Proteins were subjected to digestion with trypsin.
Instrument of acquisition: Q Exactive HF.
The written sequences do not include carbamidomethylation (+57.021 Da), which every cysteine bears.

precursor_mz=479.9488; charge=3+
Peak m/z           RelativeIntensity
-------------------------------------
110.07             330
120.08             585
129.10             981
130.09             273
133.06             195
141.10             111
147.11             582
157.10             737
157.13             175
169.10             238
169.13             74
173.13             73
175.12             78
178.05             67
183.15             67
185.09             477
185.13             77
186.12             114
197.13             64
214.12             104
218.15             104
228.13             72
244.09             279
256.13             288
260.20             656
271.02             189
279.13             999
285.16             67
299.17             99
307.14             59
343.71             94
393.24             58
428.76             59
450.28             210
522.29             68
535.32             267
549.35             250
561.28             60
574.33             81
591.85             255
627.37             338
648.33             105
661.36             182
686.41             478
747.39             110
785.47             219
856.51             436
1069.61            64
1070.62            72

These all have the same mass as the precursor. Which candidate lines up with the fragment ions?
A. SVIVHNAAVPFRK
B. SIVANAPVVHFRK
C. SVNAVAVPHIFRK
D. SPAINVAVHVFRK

D, peptide SPAINVAVHVFRK.

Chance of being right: 99%
Ion assignments: 129.10: y1-H2O, 157.10: a2, 120.08: imm. F, 147.11: y1, 686.41: y5, 185.09: b2, 856.51: y7, 627.37: y11++, 110.07: imm. H, 256.13: b3, 130.09: y1-NH3, 535.32: y9++, 591.85: y10++, 549.35: y4, 169.10: int PA, 785.47: y6, 450.28: y3, 157.13: int AI-CO, 186.12: int NV-CO, 141.10: int PA-CO, 214.12: int NV, 299.17: int AIN, 343.71: y5++, 185.13: int AI, 228.13: a3, 1070.62: y9 13C, 1069.61: y9, 428.76: y7++, 393.24: y6++